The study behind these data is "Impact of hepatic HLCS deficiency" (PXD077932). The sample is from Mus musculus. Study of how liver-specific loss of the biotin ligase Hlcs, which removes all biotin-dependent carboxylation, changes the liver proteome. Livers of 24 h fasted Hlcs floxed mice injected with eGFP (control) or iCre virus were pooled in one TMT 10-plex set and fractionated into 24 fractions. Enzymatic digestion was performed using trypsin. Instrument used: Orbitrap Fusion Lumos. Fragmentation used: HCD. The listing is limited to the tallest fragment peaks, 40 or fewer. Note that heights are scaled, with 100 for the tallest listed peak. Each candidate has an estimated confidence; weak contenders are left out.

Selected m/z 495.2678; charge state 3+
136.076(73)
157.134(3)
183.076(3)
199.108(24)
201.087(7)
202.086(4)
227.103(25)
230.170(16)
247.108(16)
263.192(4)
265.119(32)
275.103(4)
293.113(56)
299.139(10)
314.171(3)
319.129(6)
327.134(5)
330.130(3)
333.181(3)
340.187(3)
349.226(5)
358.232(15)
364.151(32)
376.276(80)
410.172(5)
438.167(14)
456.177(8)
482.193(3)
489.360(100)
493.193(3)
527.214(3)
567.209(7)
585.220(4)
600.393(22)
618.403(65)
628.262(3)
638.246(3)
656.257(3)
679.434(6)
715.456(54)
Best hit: EYYEALPELK[TMT6plex]
How sure: confident, 99%
Not ruled out: -
Calculated monoisotopic mass: 1482.7809 Da
Matched intensity: 92%
Bond coverage: 8 of 9
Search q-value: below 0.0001
Measured neutral mass: 1482.782 Da
What each peak is:
- 376.276: y1
- 489.360: y2
- 618.403: y3
- 715.456: y4
- 358.232: y4++
- 293.113: b2
- 456.177: b3
- 585.220: b4
- 656.257: b5
- 600.393: y3-H2O
- 349.226: y4-H2O++
- 275.103: b2-H2O
- 438.167: b3-H2O
- 567.209: b4-H2O
- 638.246: b5-H2O
- 265.119: a2
- 628.262: a5
- 183.076: internal EA-H2O
- 199.108: internal PE-CO
- 201.087: internal EA
- 227.103: internal PE
- 299.139: internal YY-CO
- 314.171: internal EAL
- 327.134: internal YY
- 340.187: internal LPE
- 364.151: internal YEA
- 527.214: internal YYEA
- 136.076: imm Y
- 230.170: cleaved tag